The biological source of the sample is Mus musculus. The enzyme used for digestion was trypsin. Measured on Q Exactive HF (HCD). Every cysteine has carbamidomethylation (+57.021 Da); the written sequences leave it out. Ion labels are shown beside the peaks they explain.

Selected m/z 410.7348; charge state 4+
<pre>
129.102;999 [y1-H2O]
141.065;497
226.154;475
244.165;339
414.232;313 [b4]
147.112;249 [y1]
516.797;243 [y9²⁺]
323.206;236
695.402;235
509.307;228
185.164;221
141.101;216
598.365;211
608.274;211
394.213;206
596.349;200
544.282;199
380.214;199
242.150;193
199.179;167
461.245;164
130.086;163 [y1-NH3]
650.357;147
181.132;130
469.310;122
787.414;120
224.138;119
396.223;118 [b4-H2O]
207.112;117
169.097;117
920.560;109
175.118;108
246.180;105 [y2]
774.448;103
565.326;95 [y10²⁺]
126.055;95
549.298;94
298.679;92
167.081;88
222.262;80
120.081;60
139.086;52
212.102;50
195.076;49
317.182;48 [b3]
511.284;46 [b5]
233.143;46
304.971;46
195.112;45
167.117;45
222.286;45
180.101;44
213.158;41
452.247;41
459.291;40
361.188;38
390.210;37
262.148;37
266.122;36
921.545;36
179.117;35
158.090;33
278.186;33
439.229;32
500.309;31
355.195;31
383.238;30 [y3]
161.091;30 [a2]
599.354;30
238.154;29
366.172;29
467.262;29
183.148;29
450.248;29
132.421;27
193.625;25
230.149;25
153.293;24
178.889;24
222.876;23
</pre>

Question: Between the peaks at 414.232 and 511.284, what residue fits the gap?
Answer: A difference of 97.052 is observed; it matches proline (P), residue mass 97.053.

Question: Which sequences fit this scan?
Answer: STKPPPPLRPGEHVK [0.99]

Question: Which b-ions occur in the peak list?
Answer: b3, b4 and b5.